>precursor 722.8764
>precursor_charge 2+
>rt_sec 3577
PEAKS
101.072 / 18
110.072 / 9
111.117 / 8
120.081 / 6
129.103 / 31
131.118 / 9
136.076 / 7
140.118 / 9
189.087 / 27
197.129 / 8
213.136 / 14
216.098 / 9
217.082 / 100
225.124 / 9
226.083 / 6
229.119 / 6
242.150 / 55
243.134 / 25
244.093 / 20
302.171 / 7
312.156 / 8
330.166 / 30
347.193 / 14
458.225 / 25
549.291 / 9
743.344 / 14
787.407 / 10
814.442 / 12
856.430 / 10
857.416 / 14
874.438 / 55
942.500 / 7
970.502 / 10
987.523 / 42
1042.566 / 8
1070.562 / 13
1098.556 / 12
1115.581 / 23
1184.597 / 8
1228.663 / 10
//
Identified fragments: 787.41 = y6, 874.44 = y7, 987.52 = y8, 1115.58 = y9, 1228.66 = y10, 217.08 = b2, 330.17 = b3, 458.23 = b4, 814.44 = b7, 942.50 = b8, 1070.56 = b9, 1184.60 = b10, 243.13 = y2-H2O, 856.43 = y7-H2O, 857.42 = y7-NH3, 970.50 = y8-NH3, 1098.56 = y9-NH3, 549.29 = y9-H2O++, 312.16 = b3-H2O, 189.09 = a2, 302.17 = a3, 1042.57 = a9, 216.10 = int NE-CO, 226.08 = int NE-H2O, 242.15 = int LQ, 244.09 = int NE, 101.07 = immonium Q
ID: SELQISRQQNEL, almost certain, 99%
Elemental formula: C59H101N19O23; Monoisotopic mass: 1443.7318 Da; Error: +4.5 ppm; Matched intensity: 80%; Order taken from the database: S1-E2, E11-L12

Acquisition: Biological source: Homo sapiens. The peptides were measured without protease digestion. Setup: Q Exactive HF, HCD.